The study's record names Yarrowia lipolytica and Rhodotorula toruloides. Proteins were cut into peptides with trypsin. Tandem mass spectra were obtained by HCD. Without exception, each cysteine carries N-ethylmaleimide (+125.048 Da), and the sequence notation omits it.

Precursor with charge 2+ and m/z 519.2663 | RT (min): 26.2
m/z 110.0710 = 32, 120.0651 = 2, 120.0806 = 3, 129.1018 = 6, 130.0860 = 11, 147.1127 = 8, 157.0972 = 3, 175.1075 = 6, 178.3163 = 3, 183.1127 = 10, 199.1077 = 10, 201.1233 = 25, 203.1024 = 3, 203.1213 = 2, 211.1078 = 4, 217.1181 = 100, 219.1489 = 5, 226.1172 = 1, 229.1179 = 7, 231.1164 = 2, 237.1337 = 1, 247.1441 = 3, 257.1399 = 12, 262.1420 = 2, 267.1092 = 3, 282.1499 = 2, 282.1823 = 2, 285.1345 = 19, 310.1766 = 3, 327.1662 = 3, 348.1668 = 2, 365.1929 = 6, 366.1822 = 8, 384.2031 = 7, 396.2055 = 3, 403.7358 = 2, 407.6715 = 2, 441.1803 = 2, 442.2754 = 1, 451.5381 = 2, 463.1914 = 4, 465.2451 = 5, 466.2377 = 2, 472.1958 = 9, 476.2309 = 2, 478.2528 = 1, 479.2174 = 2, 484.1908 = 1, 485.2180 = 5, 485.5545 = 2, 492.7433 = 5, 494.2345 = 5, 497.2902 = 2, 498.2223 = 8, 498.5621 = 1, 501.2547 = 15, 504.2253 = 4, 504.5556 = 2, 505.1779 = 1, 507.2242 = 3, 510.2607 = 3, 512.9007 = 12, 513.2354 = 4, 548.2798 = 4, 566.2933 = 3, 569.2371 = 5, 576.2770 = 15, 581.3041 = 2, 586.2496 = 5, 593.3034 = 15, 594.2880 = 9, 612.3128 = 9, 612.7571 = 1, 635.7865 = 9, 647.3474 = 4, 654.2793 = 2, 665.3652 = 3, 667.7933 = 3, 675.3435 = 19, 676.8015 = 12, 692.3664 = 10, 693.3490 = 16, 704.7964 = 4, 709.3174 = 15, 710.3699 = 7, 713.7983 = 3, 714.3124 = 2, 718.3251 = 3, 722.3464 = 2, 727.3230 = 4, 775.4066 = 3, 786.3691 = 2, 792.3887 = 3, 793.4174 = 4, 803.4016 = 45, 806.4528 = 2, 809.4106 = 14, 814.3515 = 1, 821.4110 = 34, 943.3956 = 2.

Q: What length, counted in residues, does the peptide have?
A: The peptide is 9 residues long.

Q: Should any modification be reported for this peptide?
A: No reportable modification.

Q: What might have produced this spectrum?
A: EVVEHVQPT, very high

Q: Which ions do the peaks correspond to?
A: 217.12 = y2; 803.40 = b7-H2O; 821.41 = b7; 110.07 = imm. H; 201.12 = a2; 675.34 = b6-H2O; 693.35 = b6; 576.28 = b5-H2O; 809.41 = y7; 199.11 = y2-H2O; 594.29 = b5; 229.12 = b2; 365.19 = internal HVQ; 494.23 = internal EHVQ; 465.25 = internal VVEH; 211.11 = b2-H2O; 793.42 = a7; 510.26 = precursor-H2O 2+; 792.39 = y7-NH3; 566.29 = a5; 310.18 = b3-H2O; 267.11 = internal EH; 396.21 = y7-H2O 2+; 327.17 = y3-H2O; 120.07 = y1; 581.30 = y5; 282.15 = y5-H2O 2+; 237.13 = internal HV; 226.12 = internal QP

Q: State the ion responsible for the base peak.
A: m/z 217.1181 is y2: the last 2 residues (PT), charge 1+.